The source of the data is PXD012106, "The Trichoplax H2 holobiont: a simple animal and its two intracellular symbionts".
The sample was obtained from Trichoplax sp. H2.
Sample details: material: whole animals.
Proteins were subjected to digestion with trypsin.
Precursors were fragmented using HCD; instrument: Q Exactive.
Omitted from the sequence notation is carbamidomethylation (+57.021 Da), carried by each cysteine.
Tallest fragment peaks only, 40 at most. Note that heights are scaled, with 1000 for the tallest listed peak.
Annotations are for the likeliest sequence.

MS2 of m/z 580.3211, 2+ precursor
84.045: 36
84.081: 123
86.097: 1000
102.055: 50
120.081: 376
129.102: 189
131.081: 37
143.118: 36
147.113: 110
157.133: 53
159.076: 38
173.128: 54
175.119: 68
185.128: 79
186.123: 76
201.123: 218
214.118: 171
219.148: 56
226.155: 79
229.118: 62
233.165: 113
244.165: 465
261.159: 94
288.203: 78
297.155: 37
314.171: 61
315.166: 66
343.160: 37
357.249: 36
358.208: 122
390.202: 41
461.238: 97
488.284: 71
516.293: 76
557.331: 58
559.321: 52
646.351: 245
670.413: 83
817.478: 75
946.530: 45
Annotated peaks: y1+ at 147.113; y2+ at 244.165; y3+ at 357.249; y5+ at 557.331; y6+ at 670.413; y7+ at 817.478; y8+ at 946.530; b3+ at 214.118; b4+ at 343.160; y1-H2O+ at 129.102; y2-H2O+ at 226.155; a3+ at 186.123; a4+ at 315.166; int(AI-CO) at 157.133; int(AI) at 185.128; int(VE-CO) at 201.123; int(VE) at 229.118; int(FI-CO) at 233.165; int(FI) at 261.159; int(IEA) at 314.171; int(EFI) at 390.202; int(FIEA) at 461.238; imm E-H2O at 84.045; imm K-NH3 at 84.081; imm L/I at 86.097; imm E at 102.055; imm F at 120.081
Candidate sequences:
1) GGVEFIEAIPK | 99%
PTMs: none | Error: -0.7 ppm | Share of listed intensity explained: 80% | Bond coverage: 7 of 10 | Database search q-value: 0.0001 | Residues the ladder does not order: G1-V3, E7-A8